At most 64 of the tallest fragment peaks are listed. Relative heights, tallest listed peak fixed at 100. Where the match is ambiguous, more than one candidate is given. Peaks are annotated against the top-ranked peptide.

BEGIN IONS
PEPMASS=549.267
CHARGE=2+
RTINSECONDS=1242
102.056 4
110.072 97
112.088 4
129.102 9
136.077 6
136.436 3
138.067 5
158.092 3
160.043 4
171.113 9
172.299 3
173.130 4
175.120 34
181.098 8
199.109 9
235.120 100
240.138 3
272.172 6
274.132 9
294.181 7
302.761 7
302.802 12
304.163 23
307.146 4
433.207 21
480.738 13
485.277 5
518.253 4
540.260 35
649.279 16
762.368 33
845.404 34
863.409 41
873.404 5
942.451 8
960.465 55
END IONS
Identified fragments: 175.120 = y1, 304.163 = y2, 433.207 = y3, 649.279 = y5, 762.368 = y6, 863.409 = y7, 960.465 = y8, 480.738 = y8 2+, 235.120 = b2, 158.092 = y1-NH3, 845.404 = y7-H2O, 942.451 = y8-H2O, 540.260 = parent-H2O 2+, 171.113 = internal PT-CO, 181.098 = internal PT-H2O, 199.109 = internal PT, 102.056 = imm. E, 110.072 = imm. H, 112.088 = imm. R-NH3
Top candidate: HPTITDEER
Estimated probability: 99%
Other possibilities: nothing close
Chemical formula: C45H72N14O18 | Monoisotopic mass: 1096.5149 Da | Share of listed intensity explained: 85% | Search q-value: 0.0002 | Measured neutral mass: 1096.519 Da

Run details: Organisms in this study: Mus musculus and Rattus norvegicus. The proteins underwent trypsin digestion. The spectra were recorded with HCD fragmentation.